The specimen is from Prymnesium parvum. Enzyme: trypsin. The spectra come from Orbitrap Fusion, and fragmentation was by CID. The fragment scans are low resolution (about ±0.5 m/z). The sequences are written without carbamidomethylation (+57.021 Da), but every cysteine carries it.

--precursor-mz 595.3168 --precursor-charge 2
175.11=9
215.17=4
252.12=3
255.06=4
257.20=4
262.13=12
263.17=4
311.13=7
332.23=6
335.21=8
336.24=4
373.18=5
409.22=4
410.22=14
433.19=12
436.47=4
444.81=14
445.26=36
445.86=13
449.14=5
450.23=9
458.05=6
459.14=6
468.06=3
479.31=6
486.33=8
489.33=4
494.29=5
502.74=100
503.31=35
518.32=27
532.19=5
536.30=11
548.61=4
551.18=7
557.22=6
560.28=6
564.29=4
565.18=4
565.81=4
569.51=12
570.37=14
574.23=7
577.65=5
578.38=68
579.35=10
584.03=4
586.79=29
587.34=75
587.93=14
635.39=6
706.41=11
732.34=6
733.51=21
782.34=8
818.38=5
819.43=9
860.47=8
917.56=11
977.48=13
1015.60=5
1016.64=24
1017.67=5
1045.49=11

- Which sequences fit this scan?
  GEDRYPVVVR (0.95)

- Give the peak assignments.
  175.11 (y1 +R), 373.18 (y3 +VV), 569.51 (y5 +PV), 732.34 (y6 +Y), 445.26 (y7++ +R), 502.74 (y8++ +D), 458.05 (b4), 1015.60 (b9), 257.20 (y2-NH3)

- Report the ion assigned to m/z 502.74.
  m/z 502.74 is due to y8++, that is, the last 8 residues (DRYPVVVR), charge 2+.